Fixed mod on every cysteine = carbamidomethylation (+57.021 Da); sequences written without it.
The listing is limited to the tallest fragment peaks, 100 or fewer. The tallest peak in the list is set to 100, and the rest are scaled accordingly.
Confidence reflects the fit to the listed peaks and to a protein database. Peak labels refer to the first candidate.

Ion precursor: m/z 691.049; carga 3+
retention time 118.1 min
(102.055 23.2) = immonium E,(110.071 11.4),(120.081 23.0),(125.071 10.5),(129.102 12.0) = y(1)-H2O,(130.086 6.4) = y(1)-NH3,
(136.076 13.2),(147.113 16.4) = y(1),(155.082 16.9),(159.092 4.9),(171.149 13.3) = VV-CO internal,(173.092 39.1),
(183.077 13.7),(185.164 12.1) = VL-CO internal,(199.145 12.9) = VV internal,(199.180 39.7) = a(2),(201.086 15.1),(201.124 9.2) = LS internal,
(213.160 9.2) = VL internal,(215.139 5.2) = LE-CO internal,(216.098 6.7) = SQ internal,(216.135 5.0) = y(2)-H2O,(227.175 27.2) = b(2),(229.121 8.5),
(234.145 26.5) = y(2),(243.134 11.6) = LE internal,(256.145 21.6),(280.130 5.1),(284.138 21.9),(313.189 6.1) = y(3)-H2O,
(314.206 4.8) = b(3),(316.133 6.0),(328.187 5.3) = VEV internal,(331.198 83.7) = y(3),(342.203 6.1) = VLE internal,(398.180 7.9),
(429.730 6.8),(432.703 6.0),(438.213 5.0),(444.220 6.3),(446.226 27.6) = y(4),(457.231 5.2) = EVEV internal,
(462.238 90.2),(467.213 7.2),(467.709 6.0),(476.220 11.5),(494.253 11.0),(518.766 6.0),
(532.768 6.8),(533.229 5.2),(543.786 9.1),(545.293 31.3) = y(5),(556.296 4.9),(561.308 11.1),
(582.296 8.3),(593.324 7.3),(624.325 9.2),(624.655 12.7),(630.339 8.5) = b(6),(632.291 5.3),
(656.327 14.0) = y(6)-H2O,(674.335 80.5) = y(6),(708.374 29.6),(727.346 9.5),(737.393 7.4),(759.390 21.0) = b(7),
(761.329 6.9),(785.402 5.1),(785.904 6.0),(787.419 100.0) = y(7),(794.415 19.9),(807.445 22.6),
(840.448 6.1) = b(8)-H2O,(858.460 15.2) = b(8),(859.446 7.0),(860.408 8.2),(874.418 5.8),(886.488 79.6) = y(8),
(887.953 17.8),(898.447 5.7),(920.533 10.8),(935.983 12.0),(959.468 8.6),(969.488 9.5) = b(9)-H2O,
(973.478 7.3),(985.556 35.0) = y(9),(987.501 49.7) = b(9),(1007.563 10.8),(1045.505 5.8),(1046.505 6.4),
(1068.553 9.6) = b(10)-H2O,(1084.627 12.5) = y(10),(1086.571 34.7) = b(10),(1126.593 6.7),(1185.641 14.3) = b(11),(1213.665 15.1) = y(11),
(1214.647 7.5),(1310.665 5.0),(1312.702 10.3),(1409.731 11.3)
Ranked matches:
1. ILSTSQEVEVVVLEVDPSK	0.90
Calculated mass: 2070.1096 Da | Explained intensity: 56% | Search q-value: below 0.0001 | Order taken from the database: T4-Q6
Further peaks fit a co-eluting peptide: EAPWNTLDHSLVFVPMSK, charge 3, m/z 691.01; its peaks: b(2) 201.086, y(4) 462.238, y(5) 561.308, y(6) 708.374, y(7) 807.445, y(8) 920.533, y(9) 1007.563

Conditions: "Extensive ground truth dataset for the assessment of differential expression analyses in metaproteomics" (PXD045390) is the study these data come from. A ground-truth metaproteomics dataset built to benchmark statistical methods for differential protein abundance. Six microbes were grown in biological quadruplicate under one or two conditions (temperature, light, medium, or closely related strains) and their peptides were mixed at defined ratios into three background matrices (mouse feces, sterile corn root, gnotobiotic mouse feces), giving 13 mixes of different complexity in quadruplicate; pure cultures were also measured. The proteins were cleaved with trypsin. Instrument: Orbitrap Exploris 480, HCD.